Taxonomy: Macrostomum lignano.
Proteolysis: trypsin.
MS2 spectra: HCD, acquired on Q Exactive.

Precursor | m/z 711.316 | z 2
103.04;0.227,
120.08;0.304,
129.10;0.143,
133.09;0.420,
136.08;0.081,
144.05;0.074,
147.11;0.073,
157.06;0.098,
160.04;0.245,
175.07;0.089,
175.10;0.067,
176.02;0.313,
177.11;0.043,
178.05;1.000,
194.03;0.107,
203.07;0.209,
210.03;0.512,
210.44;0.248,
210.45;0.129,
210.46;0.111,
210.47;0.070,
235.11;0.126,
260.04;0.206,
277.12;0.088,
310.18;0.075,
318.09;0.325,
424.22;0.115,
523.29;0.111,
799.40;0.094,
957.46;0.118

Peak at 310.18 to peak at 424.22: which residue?
The two peaks differ by 114.04; this matches asparagine (N), residue mass 114.04.

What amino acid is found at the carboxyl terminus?
Lysine (K).

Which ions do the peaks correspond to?
147.11 -> y1 +K; 310.18 -> y2 +Y; 424.22 -> y3 +N; 523.29 -> y4 +V; 799.40 -> y6 +FE; 957.46 -> y8 +SA; 203.07 -> b2 +SD; 318.09 -> b3 +D; 129.10 -> y1-18; 175.07 -> a2; 120.08 -> Imm-F; 136.08 -> Imm-Y

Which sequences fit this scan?
SDDFSAFEVNYK
Probability: 0.99

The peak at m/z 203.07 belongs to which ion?
m/z 203.07 represents b2, namely the first 2 residues (SD), charge 1+.

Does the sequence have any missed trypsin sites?
Zero missed sites.

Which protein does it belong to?
Receptor protein-tyrosine kinase (A0A1I8GUD0), residues 1922 to 1933 (not unique: other genes encoding it, 4).

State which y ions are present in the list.
y1, y2, y3, y4, y6 and y8.